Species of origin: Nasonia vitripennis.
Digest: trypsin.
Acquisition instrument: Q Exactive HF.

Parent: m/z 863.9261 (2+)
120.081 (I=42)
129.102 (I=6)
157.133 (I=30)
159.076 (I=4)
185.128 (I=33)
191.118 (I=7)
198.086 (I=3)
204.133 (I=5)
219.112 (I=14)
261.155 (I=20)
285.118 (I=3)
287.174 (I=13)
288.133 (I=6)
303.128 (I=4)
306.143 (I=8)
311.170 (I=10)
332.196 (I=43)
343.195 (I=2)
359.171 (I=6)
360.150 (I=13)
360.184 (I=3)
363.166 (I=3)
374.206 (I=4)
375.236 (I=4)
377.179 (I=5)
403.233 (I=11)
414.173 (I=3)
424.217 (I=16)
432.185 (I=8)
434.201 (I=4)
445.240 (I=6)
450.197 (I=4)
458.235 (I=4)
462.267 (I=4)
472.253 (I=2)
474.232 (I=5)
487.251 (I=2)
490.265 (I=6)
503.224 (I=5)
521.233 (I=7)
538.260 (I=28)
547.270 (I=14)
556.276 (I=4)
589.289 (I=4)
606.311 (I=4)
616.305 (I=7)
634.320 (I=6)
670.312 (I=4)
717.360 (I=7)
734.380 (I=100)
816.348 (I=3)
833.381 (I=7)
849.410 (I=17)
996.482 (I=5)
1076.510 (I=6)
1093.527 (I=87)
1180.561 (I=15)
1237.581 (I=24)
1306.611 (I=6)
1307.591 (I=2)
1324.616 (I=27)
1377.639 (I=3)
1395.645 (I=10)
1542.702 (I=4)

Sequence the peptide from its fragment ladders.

The precursor sits at m/z 863.9261 with charge 2+, so the neutral mass is 1725.838 Da.

Start at 19.018 (water plus a proton) and follow the y series from the C-terminus:
y2 204.133: +185.115 = a gap consistent with G + K
y3 261.155: +57.022 = G
y4 424.217: +163.062 = Y
y5 538.260: +114.043 = N
y7 734.380: +196.120 = a gap consistent with P + V
y8 849.410: +115.030 = D
y9 996.482: +147.072 = F
y10 1093.527: +97.045 = P
y11 1180.561: +87.034 = S
y12 1237.581: +57.020 = G
y13 1324.616: +87.035 = S
y14 1395.645: +71.029 = A
Beyond the last y ion, up to the whole peptide (MH+): 331.20 = residues left unassigned

With a proton (1.007) as the starting point, the b ladder from the N-terminus reads:
b2 185.128: +184.121 = a gap consistent with A + L/I
b3 332.196: +147.068 = F
b4 403.233: +71.037 = A
b5 490.265: +87.032 = S
b7 634.320: +144.055 = a gap consistent with G + S

These steps get as far as [gap 184.121]FASGSPFD[gap 196.120]NYG[gap 185.115], leaving the gaps open.

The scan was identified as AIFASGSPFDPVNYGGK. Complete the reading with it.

- AI: calculated 184.121, observed 184.121
- PV: calculated 196.121, observed 196.120
- GK: calculated 185.116, observed 185.115
Total: 1725.836 Da calculated, 1725.838 Da from the precursor.

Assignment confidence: 0.99
Peak annotations:
m/z 120.08: immonium F
m/z 129.10: y(1)-H2O
m/z 157.13: a(2)
m/z 159.08: internal-AS
m/z 185.13: b(2)
m/z 191.12: internal-FA-CO
m/z 204.13: y(2)
m/z 219.11: internal-FA
m/z 261.16: y(3)
m/z 288.13: internal-FAS-H2O
m/z 303.13: internal-ASGS
m/z 306.14: internal-FAS
m/z 311.17: internal-PVN
m/z 332.20: b(3)
m/z 363.17: internal-FASG
m/z 375.24: a(4)
m/z 377.18: internal-VNY
m/z 403.23: b(4)
m/z 424.22: y(4)
m/z 434.20: internal-VNYG
m/z 462.27: a(5)
m/z 472.25: b(5)-H2O
m/z 474.23: internal-PVNY
m/z 490.27: b(5)
m/z 521.23: y(5)-NH3
m/z 538.26: y(5)
m/z 547.27: y(10)(2+)
m/z 556.28: internal-PFDPV
m/z 616.31: b(7)-H2O
m/z 634.32: b(7)
m/z 717.36: y(7)-NH3
m/z 734.38: y(7)
m/z 849.41: y(8)
m/z 996.48: y(9)
m/z 1076.51: y(10)-NH3
m/z 1093.53: y(10)
m/z 1180.56: y(11)
m/z 1237.58: y(12)
m/z 1306.61: y(13)-H2O
m/z 1307.59: y(13)-NH3
m/z 1324.62: y(13)
m/z 1377.64: y(14)-H2O
m/z 1395.65: y(14)